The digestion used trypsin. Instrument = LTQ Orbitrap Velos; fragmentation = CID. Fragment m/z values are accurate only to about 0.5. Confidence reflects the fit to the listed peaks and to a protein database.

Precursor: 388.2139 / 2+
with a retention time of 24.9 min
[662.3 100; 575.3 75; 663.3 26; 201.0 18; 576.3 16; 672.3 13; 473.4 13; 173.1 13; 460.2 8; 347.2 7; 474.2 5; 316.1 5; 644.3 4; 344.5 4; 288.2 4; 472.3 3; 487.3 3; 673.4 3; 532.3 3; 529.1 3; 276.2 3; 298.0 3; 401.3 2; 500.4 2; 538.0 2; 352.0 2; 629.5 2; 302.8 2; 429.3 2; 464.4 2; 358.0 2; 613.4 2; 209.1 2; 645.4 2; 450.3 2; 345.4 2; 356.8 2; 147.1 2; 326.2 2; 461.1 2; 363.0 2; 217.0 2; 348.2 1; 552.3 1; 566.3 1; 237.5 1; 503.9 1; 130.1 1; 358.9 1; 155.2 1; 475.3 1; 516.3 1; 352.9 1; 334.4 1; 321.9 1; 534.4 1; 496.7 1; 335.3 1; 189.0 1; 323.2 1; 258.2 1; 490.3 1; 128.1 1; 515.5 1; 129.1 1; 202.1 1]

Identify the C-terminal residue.
K (lysine).

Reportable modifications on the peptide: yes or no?
No.

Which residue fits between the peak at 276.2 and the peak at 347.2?
Gap 71.0: alanine (A), residue mass 71.0.

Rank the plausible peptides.
ISDLAEK
Reliability: 99%
Also possible: -

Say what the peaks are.
y6 662.3, y5 575.3, y6 iso1 663.3, b2 201.0, y5 iso1 576.3, a2 173.1, y4 460.2, y3 347.2, b3 316.1, y6-H2O 644.3, a5 472.3, y2 276.2, b6 629.5, y6-H2O iso1 645.4, y4 iso1 461.1

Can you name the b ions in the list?
b2, b3 and b6.

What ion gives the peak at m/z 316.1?
m/z 316.1 corresponds to b3, i.e. the first 3 residues (ISD), charge 1+.

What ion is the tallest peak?
The identity of the m/z 662.3 peak is y6: the last 6 residues (SDLAEK), charge 1+.

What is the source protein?
DNA-directed RNA polymerase subunit beta' (rpoC, Q5ZZS2, Mesomycoplasma hyopneumoniae), residues 1184 to 1190.